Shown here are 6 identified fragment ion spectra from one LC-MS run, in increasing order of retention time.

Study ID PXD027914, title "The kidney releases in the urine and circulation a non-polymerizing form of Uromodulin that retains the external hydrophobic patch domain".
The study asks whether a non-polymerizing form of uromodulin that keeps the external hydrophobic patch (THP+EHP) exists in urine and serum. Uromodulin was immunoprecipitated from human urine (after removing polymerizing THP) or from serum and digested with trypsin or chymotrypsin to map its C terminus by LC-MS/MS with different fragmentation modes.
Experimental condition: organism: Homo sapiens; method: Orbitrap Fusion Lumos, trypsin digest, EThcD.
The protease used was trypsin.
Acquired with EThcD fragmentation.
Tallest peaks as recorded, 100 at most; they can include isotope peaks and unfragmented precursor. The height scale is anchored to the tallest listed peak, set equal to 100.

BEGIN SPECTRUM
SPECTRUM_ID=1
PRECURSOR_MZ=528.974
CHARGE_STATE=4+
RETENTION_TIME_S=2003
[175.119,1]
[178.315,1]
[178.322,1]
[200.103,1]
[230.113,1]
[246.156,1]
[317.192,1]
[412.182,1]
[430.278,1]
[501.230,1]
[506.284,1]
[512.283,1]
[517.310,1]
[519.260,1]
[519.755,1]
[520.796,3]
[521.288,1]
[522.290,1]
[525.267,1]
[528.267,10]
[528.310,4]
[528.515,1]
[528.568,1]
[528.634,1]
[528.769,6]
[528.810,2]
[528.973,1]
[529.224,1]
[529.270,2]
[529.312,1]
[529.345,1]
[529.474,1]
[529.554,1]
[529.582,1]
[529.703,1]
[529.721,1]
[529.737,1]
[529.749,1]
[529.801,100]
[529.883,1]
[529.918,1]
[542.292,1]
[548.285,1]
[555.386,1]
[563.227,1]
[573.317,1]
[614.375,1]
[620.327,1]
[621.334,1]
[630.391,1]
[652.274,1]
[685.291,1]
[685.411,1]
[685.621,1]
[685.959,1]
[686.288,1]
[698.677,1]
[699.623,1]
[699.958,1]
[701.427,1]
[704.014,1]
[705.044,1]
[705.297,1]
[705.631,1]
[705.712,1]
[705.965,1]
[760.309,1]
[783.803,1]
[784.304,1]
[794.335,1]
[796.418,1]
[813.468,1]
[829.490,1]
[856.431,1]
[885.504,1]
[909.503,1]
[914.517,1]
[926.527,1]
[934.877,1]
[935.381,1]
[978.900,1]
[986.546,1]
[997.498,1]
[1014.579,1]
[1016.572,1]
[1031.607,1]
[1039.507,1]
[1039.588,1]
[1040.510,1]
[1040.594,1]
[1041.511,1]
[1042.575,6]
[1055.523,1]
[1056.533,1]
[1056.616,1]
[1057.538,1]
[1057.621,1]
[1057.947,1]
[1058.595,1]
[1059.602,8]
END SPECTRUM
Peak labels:
y1 175.119
parent^4 528.973
parent^4+i 529.224
c5 548.285
c11^2 652.274
c13^2 760.309
z13^2 783.803
z13^2+i 784.304
c16^2 934.877
c16^2+i 935.381
Call: TGC[+57.0215]LVDVHC[+57.0215]DETDDPHSR [highly likely, 90%]
Modifications: carbamidomethylation on C3 and carbamidomethylation on C9 | Bond coverage: 5 of 17
Likely interfering peptide: QTQALSLAAR, charge 2, m/z 529.80; its peaks: b2 230.113, y2 246.156, y3 317.192, y4 430.278, y5 517.310, b5 542.292, y6 630.391, y7 701.427, y8 829.490

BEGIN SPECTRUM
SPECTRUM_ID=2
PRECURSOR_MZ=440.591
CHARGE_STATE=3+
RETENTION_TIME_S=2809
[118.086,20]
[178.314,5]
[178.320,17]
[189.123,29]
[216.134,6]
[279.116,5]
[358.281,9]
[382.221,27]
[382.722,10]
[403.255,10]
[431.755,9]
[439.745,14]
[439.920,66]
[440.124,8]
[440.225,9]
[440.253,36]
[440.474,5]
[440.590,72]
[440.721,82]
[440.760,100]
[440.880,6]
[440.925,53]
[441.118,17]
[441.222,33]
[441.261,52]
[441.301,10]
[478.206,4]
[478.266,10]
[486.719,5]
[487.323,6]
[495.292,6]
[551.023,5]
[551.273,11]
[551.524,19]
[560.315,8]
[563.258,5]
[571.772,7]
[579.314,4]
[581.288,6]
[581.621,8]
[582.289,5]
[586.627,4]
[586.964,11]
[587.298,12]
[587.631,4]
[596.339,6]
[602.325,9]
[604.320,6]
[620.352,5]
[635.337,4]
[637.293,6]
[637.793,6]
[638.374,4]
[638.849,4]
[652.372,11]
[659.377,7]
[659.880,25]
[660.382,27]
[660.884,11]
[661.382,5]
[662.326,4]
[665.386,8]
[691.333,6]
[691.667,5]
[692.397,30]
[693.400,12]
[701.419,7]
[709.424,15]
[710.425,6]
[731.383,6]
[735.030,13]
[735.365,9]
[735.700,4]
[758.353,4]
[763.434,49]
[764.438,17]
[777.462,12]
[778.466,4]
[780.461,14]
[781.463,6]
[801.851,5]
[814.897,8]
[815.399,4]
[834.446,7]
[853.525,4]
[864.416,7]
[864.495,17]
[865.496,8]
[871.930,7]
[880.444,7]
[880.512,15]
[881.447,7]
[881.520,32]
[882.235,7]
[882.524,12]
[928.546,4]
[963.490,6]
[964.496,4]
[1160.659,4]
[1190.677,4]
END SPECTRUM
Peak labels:
c3 358.281
parent^3 440.590
c4 487.323
z5 620.352
parent^2 660.382
parent^2+i 660.884
parent^2+2i 661.382
c6 701.419
z7 834.446
c8 928.546
z8 963.490
z8+H 964.496
c10 1190.677
Call: VLKEDVQVYVK [highly likely, 90%]
Modifications: none | Bond coverage: 5 of 10

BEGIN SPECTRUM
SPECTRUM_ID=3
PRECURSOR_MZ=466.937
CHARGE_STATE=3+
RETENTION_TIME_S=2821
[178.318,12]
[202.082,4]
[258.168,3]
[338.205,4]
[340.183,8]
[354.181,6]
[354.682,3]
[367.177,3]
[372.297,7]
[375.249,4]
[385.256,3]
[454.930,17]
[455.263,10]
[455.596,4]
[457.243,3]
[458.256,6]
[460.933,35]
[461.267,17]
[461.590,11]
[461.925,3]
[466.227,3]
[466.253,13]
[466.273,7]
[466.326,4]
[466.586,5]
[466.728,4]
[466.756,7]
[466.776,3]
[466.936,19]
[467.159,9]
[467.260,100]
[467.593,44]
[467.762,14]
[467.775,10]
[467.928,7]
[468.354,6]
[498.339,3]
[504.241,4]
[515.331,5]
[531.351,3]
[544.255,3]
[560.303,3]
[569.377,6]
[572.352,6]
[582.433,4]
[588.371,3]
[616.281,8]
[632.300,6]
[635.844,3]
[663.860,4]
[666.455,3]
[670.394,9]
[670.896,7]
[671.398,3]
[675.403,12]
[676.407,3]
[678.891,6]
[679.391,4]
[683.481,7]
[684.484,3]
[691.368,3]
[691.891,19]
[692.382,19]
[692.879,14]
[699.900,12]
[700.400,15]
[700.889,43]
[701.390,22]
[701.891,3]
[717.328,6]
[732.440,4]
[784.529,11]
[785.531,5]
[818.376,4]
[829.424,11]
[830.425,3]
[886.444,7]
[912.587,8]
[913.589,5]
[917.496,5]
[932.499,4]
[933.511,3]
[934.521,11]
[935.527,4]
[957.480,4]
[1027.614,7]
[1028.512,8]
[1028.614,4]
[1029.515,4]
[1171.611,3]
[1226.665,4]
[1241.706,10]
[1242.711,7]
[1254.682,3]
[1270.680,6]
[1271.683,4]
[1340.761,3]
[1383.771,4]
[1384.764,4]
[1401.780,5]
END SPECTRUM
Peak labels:
z2 258.168
y6^2 367.177
c3 372.297
b7-H2O^2 375.249
parent-H2O^3 460.933
parent-H2O^3+i 461.267
parent^3 466.936
y4 504.241
c5 582.433
z5 616.281
y5 632.300
b6 666.455
parent^2 699.900
parent^2+i 700.400
z6 717.328
c7 784.529
c7+i 785.531
z7 818.376
c8 912.587
c8+i 913.589
c9 1027.614
z9 1028.512
c9+i 1028.614
z9+H 1029.515
c11 1241.706
c11+i 1242.711
z11 1254.682
Call: KLIIPTTQDDVR [almost certain, 99%]
Modifications: none | Bond coverage: 9 of 11

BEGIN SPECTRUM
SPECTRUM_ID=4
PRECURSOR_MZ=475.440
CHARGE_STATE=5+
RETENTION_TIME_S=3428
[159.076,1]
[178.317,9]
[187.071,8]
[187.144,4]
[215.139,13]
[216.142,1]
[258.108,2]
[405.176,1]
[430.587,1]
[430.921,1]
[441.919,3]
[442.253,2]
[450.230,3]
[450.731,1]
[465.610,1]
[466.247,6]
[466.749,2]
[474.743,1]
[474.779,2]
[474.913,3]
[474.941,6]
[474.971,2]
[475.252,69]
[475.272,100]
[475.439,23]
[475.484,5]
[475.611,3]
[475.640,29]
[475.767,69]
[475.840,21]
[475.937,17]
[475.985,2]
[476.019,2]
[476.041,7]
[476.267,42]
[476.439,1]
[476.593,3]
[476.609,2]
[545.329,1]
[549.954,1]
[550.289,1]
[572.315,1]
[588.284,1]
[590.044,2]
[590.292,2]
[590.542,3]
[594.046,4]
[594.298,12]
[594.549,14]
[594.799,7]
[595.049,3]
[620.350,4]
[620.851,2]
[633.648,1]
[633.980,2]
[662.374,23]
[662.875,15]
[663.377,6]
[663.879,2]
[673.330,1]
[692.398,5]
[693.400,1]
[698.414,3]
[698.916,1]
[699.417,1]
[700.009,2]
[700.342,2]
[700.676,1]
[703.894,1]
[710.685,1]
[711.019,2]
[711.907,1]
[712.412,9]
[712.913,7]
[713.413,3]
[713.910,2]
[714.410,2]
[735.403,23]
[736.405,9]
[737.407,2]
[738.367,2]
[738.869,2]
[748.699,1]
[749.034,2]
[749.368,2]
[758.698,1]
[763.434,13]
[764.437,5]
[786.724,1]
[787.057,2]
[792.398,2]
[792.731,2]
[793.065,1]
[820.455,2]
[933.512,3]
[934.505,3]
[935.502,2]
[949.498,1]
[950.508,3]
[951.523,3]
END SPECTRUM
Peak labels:
c7^2 450.230
c7^2+i 450.731
parent^5 475.439
parent^5+i 475.640
parent^5+2i 475.840
y13^3 549.954
y13^3+i 550.289
parent^4 594.046
z17^3 700.009
z17^3+i 700.342
z17^3+2i 700.676
c17^3 710.685
c17^3+i 711.019
z12^2 738.367
z12^2+i 738.869
c18^3 748.699
c18^3+i 749.034
c18^3+2i 749.368
Call: MKEHAERFETEIVFDHINK [highly likely, 90%]
Modifications: none | Bond coverage: 5 of 18

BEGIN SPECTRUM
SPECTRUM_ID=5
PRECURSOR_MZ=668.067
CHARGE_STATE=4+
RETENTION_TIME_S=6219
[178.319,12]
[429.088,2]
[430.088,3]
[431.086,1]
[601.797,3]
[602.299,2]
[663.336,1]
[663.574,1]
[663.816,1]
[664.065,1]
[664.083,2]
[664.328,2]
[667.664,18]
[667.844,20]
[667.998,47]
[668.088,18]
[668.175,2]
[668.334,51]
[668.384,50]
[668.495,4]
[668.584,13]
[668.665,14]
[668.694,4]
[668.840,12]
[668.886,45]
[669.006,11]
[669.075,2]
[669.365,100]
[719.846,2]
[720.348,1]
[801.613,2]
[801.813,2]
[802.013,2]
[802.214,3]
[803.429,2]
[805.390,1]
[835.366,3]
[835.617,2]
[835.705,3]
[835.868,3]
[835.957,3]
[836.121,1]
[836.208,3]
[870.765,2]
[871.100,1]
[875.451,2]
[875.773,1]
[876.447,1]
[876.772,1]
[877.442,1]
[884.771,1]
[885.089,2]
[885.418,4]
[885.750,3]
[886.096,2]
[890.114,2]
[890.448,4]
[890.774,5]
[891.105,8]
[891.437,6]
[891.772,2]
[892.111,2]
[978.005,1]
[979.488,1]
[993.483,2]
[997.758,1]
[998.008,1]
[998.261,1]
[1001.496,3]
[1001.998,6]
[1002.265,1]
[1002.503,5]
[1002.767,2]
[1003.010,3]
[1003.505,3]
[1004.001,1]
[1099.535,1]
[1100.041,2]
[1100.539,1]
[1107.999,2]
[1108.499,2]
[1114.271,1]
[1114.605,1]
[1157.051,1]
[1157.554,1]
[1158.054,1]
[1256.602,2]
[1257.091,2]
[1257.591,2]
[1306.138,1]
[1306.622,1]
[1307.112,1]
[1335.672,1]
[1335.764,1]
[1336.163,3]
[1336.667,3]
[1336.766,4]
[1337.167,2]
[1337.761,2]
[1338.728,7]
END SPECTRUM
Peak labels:
parent-H2O^4 663.574
parent-NH3^4 663.816
parent-NH3^4+i 664.065
y13^2 719.846
y13^2+i 720.348
c6 805.390
z21^2 1107.999
z21^2+i 1108.499
c23^2 1256.602
Call: FYKDYAGGTDLGVFGAHDNVYFGR [highly likely, 90%]
Modifications: none | Bond coverage: 4 of 23

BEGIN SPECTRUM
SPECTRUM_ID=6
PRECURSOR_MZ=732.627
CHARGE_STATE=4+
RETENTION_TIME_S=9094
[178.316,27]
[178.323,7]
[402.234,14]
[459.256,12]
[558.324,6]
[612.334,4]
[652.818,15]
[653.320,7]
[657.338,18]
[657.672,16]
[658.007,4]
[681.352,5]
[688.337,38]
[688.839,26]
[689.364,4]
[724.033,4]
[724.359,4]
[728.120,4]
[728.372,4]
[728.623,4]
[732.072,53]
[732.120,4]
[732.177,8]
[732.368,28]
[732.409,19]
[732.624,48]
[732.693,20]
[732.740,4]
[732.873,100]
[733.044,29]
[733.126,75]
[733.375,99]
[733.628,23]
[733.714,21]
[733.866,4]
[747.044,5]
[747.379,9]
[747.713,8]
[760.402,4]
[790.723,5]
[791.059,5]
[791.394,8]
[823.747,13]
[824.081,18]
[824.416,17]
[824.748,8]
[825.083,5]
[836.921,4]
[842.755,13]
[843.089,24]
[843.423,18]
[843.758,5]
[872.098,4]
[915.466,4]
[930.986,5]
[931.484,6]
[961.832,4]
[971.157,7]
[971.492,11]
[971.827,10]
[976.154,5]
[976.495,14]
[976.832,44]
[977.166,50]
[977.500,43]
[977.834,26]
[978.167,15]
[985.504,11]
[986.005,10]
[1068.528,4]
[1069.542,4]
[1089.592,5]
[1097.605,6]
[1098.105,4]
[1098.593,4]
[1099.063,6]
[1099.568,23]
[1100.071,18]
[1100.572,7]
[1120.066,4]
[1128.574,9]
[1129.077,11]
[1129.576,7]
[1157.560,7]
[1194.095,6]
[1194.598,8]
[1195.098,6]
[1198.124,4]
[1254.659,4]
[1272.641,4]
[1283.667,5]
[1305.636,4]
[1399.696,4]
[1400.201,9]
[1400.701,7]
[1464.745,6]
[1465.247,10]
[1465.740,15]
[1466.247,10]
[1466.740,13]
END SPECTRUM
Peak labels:
y4 402.234
y5 459.256
y6 558.324
y7 689.364
parent-H2O^4 728.120
parent-NH3^4 728.372
parent-NH3^4+i 728.623
parent^4 732.624
parent^4+i 732.873
parent^4+2i 733.126
parent^4+3i 733.375
b21^3 747.044
b21^3+i 747.379
b21^3+2i 747.713
y8 760.402
b22^3 790.723
b22^3+i 791.059
b22^3+2i 791.394
b23^3 823.747
b23^3+i 824.081
b23^3+2i 824.416
b23^3+3i 824.748
b24^3 842.755
b24^3+i 843.089
b24^3+2i 843.423
b24^3+3i 843.758
z19^2 930.986
z19^2+i 931.484
parent^3 976.495
parent^3+i 976.832
parent^3+2i 977.166
parent^3+3i 977.500
c9 1068.528
b21^2 1120.066
c21^2 1128.574
c21^2+i 1129.077
c21^2+2i 1129.576
c22^2 1194.095
c22^2+i 1194.598
c22^2+2i 1195.098
c27^2 1399.696
c27^2+i 1400.201
c27^2+2i 1400.701
Call: TMDGLWLPHEKDAVGSFLGLAMVGSPAK [almost certain, 99%]
Modifications: none | Bond coverage: 7 of 27